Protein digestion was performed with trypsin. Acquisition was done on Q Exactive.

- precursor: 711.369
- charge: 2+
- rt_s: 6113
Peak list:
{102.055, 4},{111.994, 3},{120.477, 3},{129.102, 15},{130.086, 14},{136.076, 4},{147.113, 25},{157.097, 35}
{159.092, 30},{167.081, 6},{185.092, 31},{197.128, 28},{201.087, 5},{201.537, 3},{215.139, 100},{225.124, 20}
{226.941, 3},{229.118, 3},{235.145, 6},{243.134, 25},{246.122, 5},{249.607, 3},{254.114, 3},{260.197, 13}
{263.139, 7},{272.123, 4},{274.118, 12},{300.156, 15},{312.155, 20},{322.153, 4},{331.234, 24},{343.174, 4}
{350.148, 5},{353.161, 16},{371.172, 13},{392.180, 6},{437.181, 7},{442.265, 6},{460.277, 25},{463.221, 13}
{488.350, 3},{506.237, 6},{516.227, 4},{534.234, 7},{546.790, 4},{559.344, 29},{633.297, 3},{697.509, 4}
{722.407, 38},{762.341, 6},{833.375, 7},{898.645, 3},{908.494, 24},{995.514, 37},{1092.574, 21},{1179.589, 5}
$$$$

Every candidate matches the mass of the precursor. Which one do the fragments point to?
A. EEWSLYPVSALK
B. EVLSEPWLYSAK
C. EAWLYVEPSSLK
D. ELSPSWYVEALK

D: ELSPSWYVEALK. Matched b and y ions by option: 3 for A, 2 for B, 3 for C and 11 for D.

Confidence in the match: very high
Marked peaks: a2 = 215.14; y6 = 722.41; y8 = 995.51; int. SP-CO = 157.10; int. SP = 185.09; imm W = 159.09; y5 = 559.34; y1 = 147.11; b2 = 243.13; y4 = 460.28; y3 = 331.23; y7 = 908.49; y9 = 1092.57; b2-H2O = 225.12; b3-H2O = 312.16; int. PSW-H2O = 353.16; int. VEA = 300.16; y1-H2O = 129.10; y1-NH3 = 130.09; int. PSW = 371.17; y2 = 260.20; int. YVEA = 463.22; int. SW = 274.12; int. PSWY = 534.23; int. SWY = 437.18; int. YV = 263.14; int. SP-H2O = 167.08; int. YV-CO = 235.15; int. PSWYVE = 762.34; int. YVE = 392.18; y4-H2O = 442.27; int. EA = 201.09; int. WY = 350.15; int. SW-CO = 246.12; int. SPS = 272.12; imm Y = 136.08; y9++ = 546.79; int. WY-CO = 322.15; a1 = 102.06; int. VE = 229.12; int. SPS-H2O = 254.11